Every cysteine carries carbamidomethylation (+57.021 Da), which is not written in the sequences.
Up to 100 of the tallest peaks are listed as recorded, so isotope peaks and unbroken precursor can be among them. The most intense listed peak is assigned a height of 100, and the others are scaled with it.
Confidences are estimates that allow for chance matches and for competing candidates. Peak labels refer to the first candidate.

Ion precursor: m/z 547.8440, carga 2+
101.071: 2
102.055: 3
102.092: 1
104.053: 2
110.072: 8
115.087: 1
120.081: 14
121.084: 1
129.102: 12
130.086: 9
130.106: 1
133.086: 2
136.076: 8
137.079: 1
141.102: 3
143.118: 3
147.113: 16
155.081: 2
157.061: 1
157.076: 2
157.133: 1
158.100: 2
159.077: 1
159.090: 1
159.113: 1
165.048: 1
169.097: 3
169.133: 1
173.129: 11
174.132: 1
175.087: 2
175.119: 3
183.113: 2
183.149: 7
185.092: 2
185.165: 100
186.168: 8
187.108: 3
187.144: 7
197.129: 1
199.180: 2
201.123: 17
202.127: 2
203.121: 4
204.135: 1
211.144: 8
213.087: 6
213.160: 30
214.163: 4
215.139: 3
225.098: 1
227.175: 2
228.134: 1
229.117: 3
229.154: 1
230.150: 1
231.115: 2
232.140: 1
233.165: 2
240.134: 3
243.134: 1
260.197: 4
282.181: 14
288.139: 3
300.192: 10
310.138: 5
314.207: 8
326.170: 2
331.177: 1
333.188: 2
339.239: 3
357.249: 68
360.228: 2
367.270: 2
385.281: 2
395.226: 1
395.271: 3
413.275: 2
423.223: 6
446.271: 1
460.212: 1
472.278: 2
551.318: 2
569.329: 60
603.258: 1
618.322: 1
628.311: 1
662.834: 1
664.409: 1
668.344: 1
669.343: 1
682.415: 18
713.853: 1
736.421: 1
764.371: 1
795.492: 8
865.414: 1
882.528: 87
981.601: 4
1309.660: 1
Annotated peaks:
147.113  y1 +K
260.197  y2 +L
357.249  y3 +P
472.278  y4 +D
569.329  y5 +P
682.415  y6 +L
795.492  y7 +L
882.528  y8 +S
981.601  y9 +V
213.160  b2 +LV
300.192  b3 +S
413.275  b4 +L
129.102  y1-H2O
130.086  y1-NH3
339.239  y3-H2O
551.318  y5-H2O
664.409  y6-H2O
282.181  b3-H2O
185.165  a2
385.281  a4
159.113  internal VS-CO
169.097  internal VS-H2O
173.129  internal SL-CO
183.113  internal SL-H2O
183.149  internal LP-CO
185.092  internal PD-CO
187.108  internal VS
199.180  internal LL-CO
201.123  internal SL
211.144  internal LP
213.087  internal PD
227.175  internal LL
310.138  internal PDP
314.207  internal SLL
326.170  internal LPD
423.223  internal LPDP
130.106  y1-H2O isotope
174.132  internal SL-CO isotope
186.168  a2 isotope
202.127  internal SL isotope
214.163  b2 isotope
Peptide: LVSLLPDPLK (0.99)
Theoretical neutral mass: 1093.6747 Da | Share of listed intensity explained: 81% | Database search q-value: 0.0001 | Measured neutral mass: 1093.673 Da

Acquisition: Sample species: Danio rerio. Recorded for this sample: material: larval heads. The peptides result from digestion with trypsin. The instrument in this experiment was Q Exactive. Note that fragments of known charge are reported as if singly charged.